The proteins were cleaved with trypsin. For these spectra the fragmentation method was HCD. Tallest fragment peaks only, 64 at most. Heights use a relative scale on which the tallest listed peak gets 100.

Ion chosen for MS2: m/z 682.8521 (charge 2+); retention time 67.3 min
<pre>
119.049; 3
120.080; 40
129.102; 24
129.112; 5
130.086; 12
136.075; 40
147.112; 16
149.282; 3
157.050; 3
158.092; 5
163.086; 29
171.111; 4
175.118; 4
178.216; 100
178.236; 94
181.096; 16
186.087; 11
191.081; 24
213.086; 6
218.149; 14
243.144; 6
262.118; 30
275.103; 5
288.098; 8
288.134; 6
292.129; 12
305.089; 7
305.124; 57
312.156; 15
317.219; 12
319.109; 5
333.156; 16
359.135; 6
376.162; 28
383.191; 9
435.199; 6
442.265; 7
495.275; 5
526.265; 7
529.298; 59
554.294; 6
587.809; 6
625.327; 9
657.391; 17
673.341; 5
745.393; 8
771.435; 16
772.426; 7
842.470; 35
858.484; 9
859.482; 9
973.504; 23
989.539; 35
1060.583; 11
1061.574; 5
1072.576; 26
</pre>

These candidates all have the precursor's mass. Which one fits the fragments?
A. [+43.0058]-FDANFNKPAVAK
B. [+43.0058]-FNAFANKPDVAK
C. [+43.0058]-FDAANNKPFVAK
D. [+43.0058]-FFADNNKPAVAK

Select B ([+43.0058]-FNAFANKPDVAK).

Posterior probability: 85%
Ions assigned: y1 (147.112), y2 (218.149), y3 (317.219), y5 (529.298), y6 (657.391), y7 (771.435), y8 (842.470), y9 (989.539), y9++ (495.275), y10 (1060.583), y11++ (587.809), b1 (191.081), b2 (305.124), b3 (376.162), y1-H2O (129.102), y1-NH3 (130.086), b2-NH3 (288.098), b3-NH3 (359.135), a1 (163.086), int(NA-CO) (158.092), int(VA) (171.111), int(NA) (186.087), int(PD) (213.086), int(NK) (243.144), int(PDV) (312.156), int(NAF) (333.156), int(PDVA) (383.191), imm(F) (120.080)